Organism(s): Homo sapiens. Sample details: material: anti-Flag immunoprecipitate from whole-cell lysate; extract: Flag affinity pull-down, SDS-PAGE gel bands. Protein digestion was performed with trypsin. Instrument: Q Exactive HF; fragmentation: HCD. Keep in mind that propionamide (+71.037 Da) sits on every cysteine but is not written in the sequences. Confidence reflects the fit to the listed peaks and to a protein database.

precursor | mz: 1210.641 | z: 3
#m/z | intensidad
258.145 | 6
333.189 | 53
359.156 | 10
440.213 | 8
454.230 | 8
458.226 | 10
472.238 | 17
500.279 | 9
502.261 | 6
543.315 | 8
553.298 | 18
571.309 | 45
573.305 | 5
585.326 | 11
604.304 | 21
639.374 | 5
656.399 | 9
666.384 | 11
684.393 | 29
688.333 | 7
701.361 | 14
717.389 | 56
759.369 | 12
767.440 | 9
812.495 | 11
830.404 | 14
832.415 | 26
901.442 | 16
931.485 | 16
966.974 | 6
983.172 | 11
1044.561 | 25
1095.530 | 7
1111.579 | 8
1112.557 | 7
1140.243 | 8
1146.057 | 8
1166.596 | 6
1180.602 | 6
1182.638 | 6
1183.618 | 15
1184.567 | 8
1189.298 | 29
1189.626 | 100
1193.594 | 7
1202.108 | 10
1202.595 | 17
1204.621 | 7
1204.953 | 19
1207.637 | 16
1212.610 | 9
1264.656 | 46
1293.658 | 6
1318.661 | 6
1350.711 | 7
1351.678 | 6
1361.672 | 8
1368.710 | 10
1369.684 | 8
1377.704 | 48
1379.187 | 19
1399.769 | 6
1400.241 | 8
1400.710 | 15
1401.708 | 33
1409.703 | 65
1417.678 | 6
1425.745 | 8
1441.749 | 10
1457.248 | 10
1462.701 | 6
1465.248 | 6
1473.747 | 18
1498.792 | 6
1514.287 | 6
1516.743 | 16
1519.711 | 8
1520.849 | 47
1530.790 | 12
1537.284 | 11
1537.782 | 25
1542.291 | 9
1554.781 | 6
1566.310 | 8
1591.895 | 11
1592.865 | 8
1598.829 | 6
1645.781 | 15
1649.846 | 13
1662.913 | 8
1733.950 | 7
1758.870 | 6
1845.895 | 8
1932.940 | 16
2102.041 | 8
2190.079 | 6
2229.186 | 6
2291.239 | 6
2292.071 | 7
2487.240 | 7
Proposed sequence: VLSAEALKPGM[Oxidation]LLTGTVSSLEDHGYLVDIGVDGTR
Confidence: strong
Mods: oxidation on M11; Molecular formula: C158H261N41O54S; Calculated mass: 3628.8658 Da; Explained intensity: 65%
Peak labels:
333.189: y3
604.304: y6
717.389: y7
832.415: y8
931.485: y9
1044.561: y10
1207.637: y11
1264.656: y12
1401.708: y13
701.361: y13^2
1516.743: y14
1645.781: y15
1758.870: y16
1845.895: y17
1932.940: y18
966.974: y18^2
2190.079: y21
1095.530: y21^2
1146.057: y22^2
1202.595: y23^2
1409.703: y27^2
1473.747: y28^2
500.279: b5
571.309: b6
684.393: b7
812.495: b8
2229.186: b22
1183.618: b23^2
1293.658: b25^2
1457.248: b28^2
1542.291: b30^2
1189.626: y11-H2O
1193.594: y23-H2O^2
1377.704: y27-CH4SO^2
1400.710: y27-H2O^2
1441.749: y28-CH4SO^2
1465.248: y28-NH3^2
553.298: b6-H2O
666.384: b7-H2O
543.315: a6
656.399: a7
1189.298: precursor-CH4SO^3
1204.621: precursor-H2O^3
1204.953: precursor-NH3^3
258.145: GTV internal
359.156: SAEA internal